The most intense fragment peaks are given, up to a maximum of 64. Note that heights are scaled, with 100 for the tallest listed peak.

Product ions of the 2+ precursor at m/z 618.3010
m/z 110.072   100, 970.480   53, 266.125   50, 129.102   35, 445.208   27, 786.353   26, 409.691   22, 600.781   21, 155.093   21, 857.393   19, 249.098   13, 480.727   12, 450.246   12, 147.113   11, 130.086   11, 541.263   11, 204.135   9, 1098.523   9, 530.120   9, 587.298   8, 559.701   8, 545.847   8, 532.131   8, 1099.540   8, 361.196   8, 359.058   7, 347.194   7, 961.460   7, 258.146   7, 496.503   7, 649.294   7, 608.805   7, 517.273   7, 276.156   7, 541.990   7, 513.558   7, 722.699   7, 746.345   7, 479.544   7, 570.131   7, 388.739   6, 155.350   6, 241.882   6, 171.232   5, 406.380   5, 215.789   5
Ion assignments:
147.113,y1 +K
276.156,y2 +E
347.194,y3 +A
649.294,y6 +C[+57.0215]AA
786.353,y7 +H
857.393,y8 +A
970.480,y9 +L
1098.523,y10 +Q
266.125,b2 +HQ
450.246,b4 +LA
587.298,b5 +H
409.691,b7²⁺ +C[+57.0215]A
445.208,b8²⁺ +A
480.727,b9²⁺ +A
129.102,y1-H2O
130.086,y1-NH3
258.146,y2-H2O
541.263,y10-NH3²⁺
249.098,b2-NH3
361.196,b3-H2O
110.072,Imm-H
Interpretation: HQLAHC[+57.0215]AAAEK, 0.99
Explained intensity: 69%; Protein match: Zinc finger protein 319 (ZNF319, Q9P2F9); Organism: Homo sapiens

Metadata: The sample material stems from Homo sapiens. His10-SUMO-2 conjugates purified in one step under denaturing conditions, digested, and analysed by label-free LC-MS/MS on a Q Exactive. The sample: strain: U2OS; treatment: untreated; time: 0 h; extract: His10-SUMO-2 conjugate purification (denaturing). The digestion used trypsin. Fragmentation used: HCD.